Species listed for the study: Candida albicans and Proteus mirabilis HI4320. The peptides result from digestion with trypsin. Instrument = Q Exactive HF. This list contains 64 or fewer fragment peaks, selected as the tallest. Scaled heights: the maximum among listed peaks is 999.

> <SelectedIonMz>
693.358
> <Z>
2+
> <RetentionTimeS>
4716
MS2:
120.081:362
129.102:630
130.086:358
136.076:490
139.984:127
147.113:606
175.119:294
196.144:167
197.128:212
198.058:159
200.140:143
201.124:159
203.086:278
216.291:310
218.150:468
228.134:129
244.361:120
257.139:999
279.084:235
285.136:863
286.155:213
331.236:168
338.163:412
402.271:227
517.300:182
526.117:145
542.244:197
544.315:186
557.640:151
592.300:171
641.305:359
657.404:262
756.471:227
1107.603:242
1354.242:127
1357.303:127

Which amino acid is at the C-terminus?
Lysine [K].

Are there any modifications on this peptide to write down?
No, there is none to report.

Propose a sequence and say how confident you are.
HFAADVIDDAIAK (99%)

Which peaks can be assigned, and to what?
257.139 [a2], 285.136 [b2], 129.102 [y1-H2O], 147.113 [y1], 218.150 [y2], 338.163 [b3-H2O], 120.081 [imm(F)], 641.305 [b6], 130.086 [y1-NH3], 402.271 [y4], 542.244 [b5], 517.300 [y5], 331.236 [y3], 201.124 [y2-NH3], 200.140 [y2-H2O]

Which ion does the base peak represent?
The peak at m/z 257.139 is assigned to a2, which represents the first 2 residues (HF), charge 1+, minus CO.

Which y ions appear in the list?
y1, y2, y3, y4 and y5.

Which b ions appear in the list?
b2, b5 and b6.

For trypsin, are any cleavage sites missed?
No.